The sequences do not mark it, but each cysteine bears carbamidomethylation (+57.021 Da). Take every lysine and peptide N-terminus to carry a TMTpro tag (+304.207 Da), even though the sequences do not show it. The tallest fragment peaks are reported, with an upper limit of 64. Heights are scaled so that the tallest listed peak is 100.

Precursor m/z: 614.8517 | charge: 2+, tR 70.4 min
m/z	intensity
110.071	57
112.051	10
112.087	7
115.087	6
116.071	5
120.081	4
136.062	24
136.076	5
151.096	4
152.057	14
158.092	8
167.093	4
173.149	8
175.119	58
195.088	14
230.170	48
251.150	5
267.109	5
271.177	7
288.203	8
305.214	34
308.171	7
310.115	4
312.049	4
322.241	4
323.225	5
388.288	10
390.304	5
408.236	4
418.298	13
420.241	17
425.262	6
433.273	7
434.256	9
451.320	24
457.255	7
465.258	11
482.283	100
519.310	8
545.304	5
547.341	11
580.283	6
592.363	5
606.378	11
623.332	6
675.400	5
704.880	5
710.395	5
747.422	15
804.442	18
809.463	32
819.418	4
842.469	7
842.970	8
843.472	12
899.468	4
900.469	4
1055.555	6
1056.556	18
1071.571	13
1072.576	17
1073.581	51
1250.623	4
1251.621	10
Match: DVLDGHLR [firm]
PTMs: only the fixed ones; Elemental formula: C47[13C]7H90N14[15N]2O16; Theoretical neutral mass: 1227.6896 Da; Precursor error: -0.6 ppm; Cleavages seen: 6 of 7; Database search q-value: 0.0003; Source protein: Desmoplakin (DSP, P15924); Protein positions: 1638-1645; Taxon: Homo sapiens
Assignments:
110.071	57	Imm-H
112.051	10	?
112.087	7	Imm-R-NH3
115.087	6	?
116.071	5	?
120.081	4	?
136.062	24	?
136.076	5	?
151.096	4	?
152.057	14	?
158.092	8	y(1)-NH3
167.093	4	int GH-CO
173.149	8	?
175.119	58	y(1)
195.088	14	int GH
230.170	48	?
251.150	5	int HL
267.109	5	?
271.177	7	y(2)-NH3
288.203	8	y(2)
305.214	34	whole tag
308.171	7	int GHL
310.115	4	int DGH
312.049	4	?
322.241	4	?
323.225	5	?
388.288	10	?
390.304	5	?
408.236	4	y(3)-NH3
418.298	13	?
420.241	17	b(1)
425.262	6	y(3)
433.273	7	?
434.256	9	?
451.320	24	?
457.255	7	?
465.258	11	y(4)-NH3
482.283	100	y(4)
519.310	8	b(2)
545.304	5	?
547.341	11	?
580.283	6	y(5)-NH3
592.363	5	?
606.378	11	?
623.332	6	?
675.400	5	?
704.880	5	?
710.395	5	y(6)
747.422	15	b(4)
804.442	18	b(5)
809.463	32	y(7)
819.418	4	?
842.469	7	?
842.970	8	?
843.472	12	?
899.468	4	?
900.469	4	?
1055.555	6	?
1056.556	18	?
1071.571	13	?
1072.576	17	?
1073.581	51	?
1250.623	4	?
1251.621	10	?

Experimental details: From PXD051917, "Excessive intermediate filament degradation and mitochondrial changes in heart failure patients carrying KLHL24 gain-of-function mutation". Sample from Homo sapiens. The proteins were cleaved with trypsin. Run on Orbitrap Exploris 480, fragmented with HCD.